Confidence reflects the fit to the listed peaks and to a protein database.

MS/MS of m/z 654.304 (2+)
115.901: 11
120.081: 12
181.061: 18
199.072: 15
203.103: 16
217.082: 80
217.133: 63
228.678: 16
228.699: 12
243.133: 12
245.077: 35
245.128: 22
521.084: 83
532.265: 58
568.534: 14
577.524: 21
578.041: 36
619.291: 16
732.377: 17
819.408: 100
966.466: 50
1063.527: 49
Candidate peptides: {"DEPFSLDDLEK": 0.99}
Calculated monoisotopic mass: 1306.5929 Da
Bonds covered: 5 of 10
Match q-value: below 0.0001
From protein: Threonine--tRNA ligase (thrS, B8GZS7)
Protein's organism: Caulobacter vibrioides
Ion assignments:
- 120.081: imm F
- 217.082: a2
- 217.133: internal PF-CO
- 243.133: internal LE
- 245.077: b2
- 245.128: internal PF
- 532.265: y9²⁺
- 619.291: y5
- 732.377: y6
- 819.408: y7
- 966.466: y8
- 1063.527: y9

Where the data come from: Sample origin: Caulobacter vibrioides. Sample details: strain: NA1000 derivative; material: cells; extract: anti-FLAG co-immunoprecipitation after formaldehyde crosslinking. Proteins were subjected to digestion with trypsin. Tandem mass spectra were obtained on Q Exactive Plus by means of HCD fragmentation.